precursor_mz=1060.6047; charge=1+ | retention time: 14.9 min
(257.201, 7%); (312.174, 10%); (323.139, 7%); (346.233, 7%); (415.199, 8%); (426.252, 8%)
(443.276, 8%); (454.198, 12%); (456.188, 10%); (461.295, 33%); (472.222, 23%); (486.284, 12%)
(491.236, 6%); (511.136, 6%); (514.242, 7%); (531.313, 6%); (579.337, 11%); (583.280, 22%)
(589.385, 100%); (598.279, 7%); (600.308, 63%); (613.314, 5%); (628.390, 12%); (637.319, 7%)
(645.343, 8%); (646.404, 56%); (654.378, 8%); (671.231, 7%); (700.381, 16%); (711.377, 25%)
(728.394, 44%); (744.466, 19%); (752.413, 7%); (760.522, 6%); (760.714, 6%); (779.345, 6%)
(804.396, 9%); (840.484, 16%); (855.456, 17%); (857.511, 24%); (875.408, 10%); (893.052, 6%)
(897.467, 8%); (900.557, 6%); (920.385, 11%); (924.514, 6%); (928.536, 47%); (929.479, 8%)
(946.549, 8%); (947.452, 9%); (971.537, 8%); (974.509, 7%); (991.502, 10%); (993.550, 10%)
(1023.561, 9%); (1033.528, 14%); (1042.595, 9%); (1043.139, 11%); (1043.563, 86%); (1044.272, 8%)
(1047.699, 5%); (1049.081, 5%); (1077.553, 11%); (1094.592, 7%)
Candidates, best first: {"FGKKKGPNAN": "99%"}
Modified residues: none | Elemental formula: C47H77N15O13 | Theoretical neutral mass: 1059.5825 Da | Mass error: +14.0 ppm | Share of listed intensity explained: 59% | Backbone bonds with an ion: 6 of 9 | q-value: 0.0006 | From protein: Ubiquitin-like FUBI-ribosomal protein eS30 fusion protein (FAU, P62861) | Species: Homo sapiens | Measured neutral mass: 1059.597 Da
Peak identities: 257.201 [int. KK] | 415.199 [y4] | 461.295 [b4] | 472.222 [y5] | 583.280 [y6-NH3] | 589.385 [b5] | 600.308 [y6] | 628.390 [b6-H2O] | 646.404 [b6] | 711.377 [y7-NH3] | 728.394 [y7] | 840.484 [b8-NH3] | 857.511 [b8] | 900.557 [a9] | 928.536 [b9] | 1042.595 [p-H2O] | 1043.563 [p-NH3]

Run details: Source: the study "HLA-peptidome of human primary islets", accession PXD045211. Material from Homo sapiens was analysed. Sample details: material: pancreatic islets; clinical group: non-diabetic donor; treatment: none (untreated); extract: HLA class I-bound peptides (W6/32 immunoprecipitation). No protease was added before measurement. Measurements were performed with timsTOF SCP as the instrument.